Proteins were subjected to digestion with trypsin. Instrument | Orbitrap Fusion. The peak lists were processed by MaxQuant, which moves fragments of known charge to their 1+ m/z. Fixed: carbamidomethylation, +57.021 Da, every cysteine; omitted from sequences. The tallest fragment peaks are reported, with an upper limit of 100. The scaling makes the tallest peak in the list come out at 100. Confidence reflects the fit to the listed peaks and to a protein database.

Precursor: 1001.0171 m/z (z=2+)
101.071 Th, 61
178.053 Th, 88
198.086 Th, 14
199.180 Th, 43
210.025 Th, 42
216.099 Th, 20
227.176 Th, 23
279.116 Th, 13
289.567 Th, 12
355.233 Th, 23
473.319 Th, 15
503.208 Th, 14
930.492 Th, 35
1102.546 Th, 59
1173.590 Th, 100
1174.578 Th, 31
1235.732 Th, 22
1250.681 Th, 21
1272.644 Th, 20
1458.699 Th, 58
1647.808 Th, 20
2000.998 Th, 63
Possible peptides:
1. LLQSTADVAGDQAEEIRGK	0.90
Elemental formula: C83H141N25O32
Calculated mass: 2000.0174 Da
Error: +1.1 ppm
Matched intensity: 59%
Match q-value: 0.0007
Observed mass: 2000.020 Da
Explained peaks:
| m/z | ion |
|---|---|
| 101.071 | Imm-Q |
| 198.086 | int(QS-H2O) |
| 199.180 | a2 |
| 216.099 | int(QS) |
| 227.176 | b2 |
| 355.233 | b3 |
| 473.319 | y4 |
| 930.492 | y8 |
| 1102.546 | y10 |
| 1173.590 | y11 |
| 1272.644 | y12 |
| 1458.699 | y14 |